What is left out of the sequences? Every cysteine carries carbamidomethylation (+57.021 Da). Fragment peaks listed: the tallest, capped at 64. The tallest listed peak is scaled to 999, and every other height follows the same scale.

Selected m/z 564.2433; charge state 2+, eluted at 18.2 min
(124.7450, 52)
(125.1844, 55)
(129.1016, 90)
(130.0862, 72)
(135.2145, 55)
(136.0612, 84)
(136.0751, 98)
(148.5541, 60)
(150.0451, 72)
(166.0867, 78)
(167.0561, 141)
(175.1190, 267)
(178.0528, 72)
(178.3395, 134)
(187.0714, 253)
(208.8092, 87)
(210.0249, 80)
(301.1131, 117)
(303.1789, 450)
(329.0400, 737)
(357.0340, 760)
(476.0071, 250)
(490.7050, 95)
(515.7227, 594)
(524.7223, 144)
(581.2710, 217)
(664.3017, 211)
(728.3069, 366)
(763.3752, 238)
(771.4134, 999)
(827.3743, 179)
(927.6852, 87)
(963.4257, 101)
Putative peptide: GGGEVM(ox)YDQR
Est. probability: 99%
Modifications: oxidation on M6; Elemental formula: C45H70N14O18S; Precursor error: +0.6 ppm; Order not shown by the fragments: G1-E4, Y7-D8
Ions assigned:
(124.7450, 52) "none"
(125.1844, 55) "none"
(129.1016, 90) "none"
(130.0862, 72) "none"
(135.2145, 55) "none"
(136.0612, 84) "none"
(136.0751, 98) "immonium Y"
(148.5541, 60) "none"
(150.0451, 72) "none"
(166.0867, 78) "none"
(167.0561, 141) "none"
(175.1190, 267) "y(1)"
(178.0528, 72) "none"
(178.3395, 134) "none"
(187.0714, 253) "none"
(208.8092, 87) "none"
(210.0249, 80) "none"
(301.1131, 117) "b(4)"
(303.1789, 450) "y(2)"
(329.0400, 737) "none"
(357.0340, 760) "none"
(476.0071, 250) "none"
(490.7050, 95) "none"
(515.7227, 594) "none"
(524.7223, 144) "none"
(581.2710, 217) "y(4)"
(664.3017, 211) "none"
(728.3069, 366) "y(5)"
(763.3752, 238) "y(6)-CH4SO"
(771.4134, 999) "none"
(827.3743, 179) "y(6)"
(927.6852, 87) "none"
(963.4257, 101) "none"

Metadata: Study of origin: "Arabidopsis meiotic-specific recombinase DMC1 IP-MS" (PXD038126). The sample was sourced from Arabidopsis thaliana. Conditions of this sample: treatment: anti-FLAG immunoprecipitation. enzyme=trypsin. Instrument used: Orbitrap Fusion Lumos. Fragmentation used: HCD.